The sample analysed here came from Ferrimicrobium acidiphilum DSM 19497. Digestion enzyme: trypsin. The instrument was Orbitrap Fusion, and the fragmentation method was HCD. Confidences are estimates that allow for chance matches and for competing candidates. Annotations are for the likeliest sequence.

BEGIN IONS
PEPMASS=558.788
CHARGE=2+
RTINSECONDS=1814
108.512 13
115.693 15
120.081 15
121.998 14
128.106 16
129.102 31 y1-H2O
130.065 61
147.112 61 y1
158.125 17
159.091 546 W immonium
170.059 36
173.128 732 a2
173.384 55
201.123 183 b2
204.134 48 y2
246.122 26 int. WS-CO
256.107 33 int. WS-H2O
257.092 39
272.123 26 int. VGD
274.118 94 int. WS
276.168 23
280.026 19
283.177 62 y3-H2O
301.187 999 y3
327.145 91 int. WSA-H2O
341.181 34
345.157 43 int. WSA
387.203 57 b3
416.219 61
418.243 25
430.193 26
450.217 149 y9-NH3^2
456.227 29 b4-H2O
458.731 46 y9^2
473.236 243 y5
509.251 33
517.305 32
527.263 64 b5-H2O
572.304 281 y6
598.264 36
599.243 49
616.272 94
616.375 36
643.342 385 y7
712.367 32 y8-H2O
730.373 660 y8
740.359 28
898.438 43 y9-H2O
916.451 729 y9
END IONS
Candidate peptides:
* SIWSAVGDPGK [near certain, 99%]
Chemical formula: C50H77N13O16; Matched intensity: 88%; Backbone bonds with an ion: 8 of 10; Protein: Nickel-binding periplasmic protein (nikA, A0A0D8FT76); Location: 187-197; Species: Ferrimicrobium acidiphilum; Stretches of unproven order: S1-I2, G7-D8